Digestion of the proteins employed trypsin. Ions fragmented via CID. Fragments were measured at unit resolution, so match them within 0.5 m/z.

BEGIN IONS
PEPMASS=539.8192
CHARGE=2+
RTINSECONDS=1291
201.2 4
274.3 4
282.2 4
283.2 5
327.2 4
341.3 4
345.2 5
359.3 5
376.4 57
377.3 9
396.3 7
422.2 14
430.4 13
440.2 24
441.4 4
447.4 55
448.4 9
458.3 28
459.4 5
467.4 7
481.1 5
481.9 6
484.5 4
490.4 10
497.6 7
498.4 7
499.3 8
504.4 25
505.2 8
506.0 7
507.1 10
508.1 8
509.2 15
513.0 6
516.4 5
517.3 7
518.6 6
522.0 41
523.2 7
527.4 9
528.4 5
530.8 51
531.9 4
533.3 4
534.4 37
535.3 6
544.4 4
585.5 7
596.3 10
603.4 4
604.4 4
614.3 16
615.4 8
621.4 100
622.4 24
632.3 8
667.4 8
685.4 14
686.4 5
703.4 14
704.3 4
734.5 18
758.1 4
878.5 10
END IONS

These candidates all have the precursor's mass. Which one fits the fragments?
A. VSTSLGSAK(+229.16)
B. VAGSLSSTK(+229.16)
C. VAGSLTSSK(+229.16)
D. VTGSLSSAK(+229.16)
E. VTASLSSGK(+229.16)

D: VTGSLSSAK(+229.16).

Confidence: 99%
Fragment annotation: {"y_4": 621.4, "y_1": 376.4, "y_2": 447.4, "precursor-H2O^2": 530.8, "y_3": 534.4, "b_5": 458.3, "y_4 M+1": 622.4, "b_5-H2O or y_7^2": 440.2, "y_5": 734.5, "b_7-H2O": 614.3, "b_8": 703.4, "b_8-H2O": 685.4, "y_7": 878.5, "y_8^2": 490.4, "b_6-H2O": 527.4, "y_1 M+1": 377.3, "y_2 M+1": 448.4, "b_7-H2O M+1": 615.4, "b_7": 632.3, "y_3 M+1": 535.3, "y_3-H2O": 516.4, "y_1-NH3": 359.3, "b_4": 345.2, "b_8-H2O M+1": 686.4, "b_5 M+1": 459.4, "y_4-H2O": 603.4, "b_4-H2O": 327.2, "b_8 M+1": 704.3, "b_2": 201.2}